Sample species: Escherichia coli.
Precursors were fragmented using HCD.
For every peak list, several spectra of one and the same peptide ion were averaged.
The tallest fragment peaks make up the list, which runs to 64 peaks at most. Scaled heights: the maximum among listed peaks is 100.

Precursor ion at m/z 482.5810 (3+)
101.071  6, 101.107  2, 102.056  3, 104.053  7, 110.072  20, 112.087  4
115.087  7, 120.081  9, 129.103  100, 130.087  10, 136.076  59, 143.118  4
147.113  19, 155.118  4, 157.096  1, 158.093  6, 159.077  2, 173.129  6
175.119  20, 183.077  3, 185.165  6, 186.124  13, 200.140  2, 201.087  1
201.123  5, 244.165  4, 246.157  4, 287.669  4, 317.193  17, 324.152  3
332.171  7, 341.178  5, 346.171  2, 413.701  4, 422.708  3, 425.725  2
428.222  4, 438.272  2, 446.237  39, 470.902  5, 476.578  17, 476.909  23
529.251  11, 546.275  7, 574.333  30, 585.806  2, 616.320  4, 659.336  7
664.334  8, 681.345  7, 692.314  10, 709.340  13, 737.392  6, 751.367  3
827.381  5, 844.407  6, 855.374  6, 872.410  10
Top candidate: QFRNYYKEAAR
Confidence: 99%
Mods: none
Chemical formula: C65H96N20O18
Monoisotopic mass: 1444.7211 Da
Bond coverage: 9 of 10
Organism: Escherichia coli
Fragment matches: 101.071: a1 | 101.107: imm(K) | 102.056: imm(E) | 112.087: imm(R-NH3) | 120.081: imm(F) | 136.076: imm(Y) | 158.093: y1-NH3 | 175.119: y1 | 183.077: internal EA-H2O | 201.087: internal EA | 246.157: y2 | 287.669: y5(2+) | 317.193: y3 | 346.171: b5-H2O(2+) | 428.222: y4-H2O | 446.237: y4 | 476.578: prec-H2O(3+) | 476.909: prec-NH3(3+) | 529.251: b4-NH3 | 546.275: b4 | 574.333: y5 | 585.806: y9(2+) | 659.336: y10(2+) | 681.345: a5 | 692.314: b5-NH3 | 709.340: b5 | 737.392: y6 | 844.407: a6 | 855.374: b6-NH3 | 872.410: b6